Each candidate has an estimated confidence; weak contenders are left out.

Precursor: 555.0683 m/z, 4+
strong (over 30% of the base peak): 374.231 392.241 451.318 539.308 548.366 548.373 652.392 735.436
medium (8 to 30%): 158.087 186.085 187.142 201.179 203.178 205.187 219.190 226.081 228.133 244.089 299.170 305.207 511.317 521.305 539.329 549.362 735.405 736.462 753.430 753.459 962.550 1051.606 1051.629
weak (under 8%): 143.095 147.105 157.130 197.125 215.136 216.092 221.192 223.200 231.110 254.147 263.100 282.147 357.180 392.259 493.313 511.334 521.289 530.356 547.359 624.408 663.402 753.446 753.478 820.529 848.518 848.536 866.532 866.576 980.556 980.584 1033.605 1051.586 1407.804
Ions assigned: y1 (451.32) | y2 (548.37) | y3 (663.40) | b1 (392.24) | b2 (539.31) | b3 (652.39) | b4 (753.45) | b5 (866.53) | b6 (980.58) | b7 (1051.61) | b10 (1407.80) | b2-H2O (521.31) | b4-H2O (735.44) | b5-H2O (848.52) | b6-H2O (962.55) | b7-H2O (1033.61) | a2 (511.32) | a3 (624.41) | int. LN (228.13) | int. FD (263.10) | int. LNA (299.17) | int. LNE (357.18)
Proposed sequence: [+304.2054]-SFLTLNALNEFDPK[+304.2054]
P(correct): 99%
Other candidates: none found
Precursor mass error: +6.2 ppm; Matched intensity: 52%; Backbone bonds with an ion: 11 of 13; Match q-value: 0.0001; From protein: Eukaryotic translation initiation factor 3 subunit D (Ahy_A10g051089, A0A444WYH7); Location: 387-400; Taxon: Arachis hypogaea; Precursor neutral mass: 2216.244 Da

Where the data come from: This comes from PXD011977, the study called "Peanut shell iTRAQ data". This sample is of Arachis hypogaea origin. Sample details: run type: fraction series; material: shell; extract: high-pH reversed-phase peptide fraction; itraq channels: mixed treatment conditions. For digestion, trypsin was used. The data come from TripleTOF 5600.